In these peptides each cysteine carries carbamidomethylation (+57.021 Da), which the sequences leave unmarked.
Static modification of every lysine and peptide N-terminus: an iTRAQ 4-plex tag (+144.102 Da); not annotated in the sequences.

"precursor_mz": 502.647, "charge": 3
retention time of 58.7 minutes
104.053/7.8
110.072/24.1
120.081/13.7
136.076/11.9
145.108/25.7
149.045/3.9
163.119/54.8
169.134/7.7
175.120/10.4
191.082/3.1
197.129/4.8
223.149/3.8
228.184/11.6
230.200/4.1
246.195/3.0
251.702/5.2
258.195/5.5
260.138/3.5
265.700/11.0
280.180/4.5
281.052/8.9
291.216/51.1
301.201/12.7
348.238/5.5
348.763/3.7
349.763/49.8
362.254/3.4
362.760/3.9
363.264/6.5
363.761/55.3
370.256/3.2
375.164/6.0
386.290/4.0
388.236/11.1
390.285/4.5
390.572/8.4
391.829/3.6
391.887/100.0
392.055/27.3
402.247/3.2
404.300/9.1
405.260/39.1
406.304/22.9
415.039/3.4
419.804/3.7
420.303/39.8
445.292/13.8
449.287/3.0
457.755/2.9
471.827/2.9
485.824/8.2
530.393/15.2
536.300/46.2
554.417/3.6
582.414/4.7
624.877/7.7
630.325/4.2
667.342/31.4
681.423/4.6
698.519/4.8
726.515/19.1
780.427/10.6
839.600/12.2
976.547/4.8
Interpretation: IKPVLMMNK
Estimated confidence: confident
Theoretical neutral mass: 1504.9199 Da
Backbone bonds with an ion: 7 of 8
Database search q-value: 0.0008
Protein match: Elongation factor 2 (EEF2, P13639)
Position in protein: 151-159
Protein's organism: Homo sapiens
Precursor neutral mass: 1504.919 Da
Residues whose order the peaks leave open: P3-V4
Peak identities:
mz,ion
363.761,b4^2
291.216,y1
536.300,y3
420.303,b5^2
405.260,y2
667.342,y4
145.108,cleaved tag
726.515,b4
530.393,b2
839.600,b5
388.236,y2-17
265.700,b2^2
780.427,y5
485.824,b6^2
104.053,imm(M)
624.877,y8^2
169.134,int PV-28
258.195,b1
976.547,y7
698.519,a4
197.129,int PV
582.414,int KPVL
230.200,a1
260.138,y3-17^2

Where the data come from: Sample from Homo sapiens. Recorded for this sample: strain: HCT116; material: cells; health: colorectal cancer; itraq mix: metastatic clone (116, 117) vs non-metastatic parent clone (114, 115). Protein digestion was performed with trypsin. The data come from LTQ Orbitrap Velos.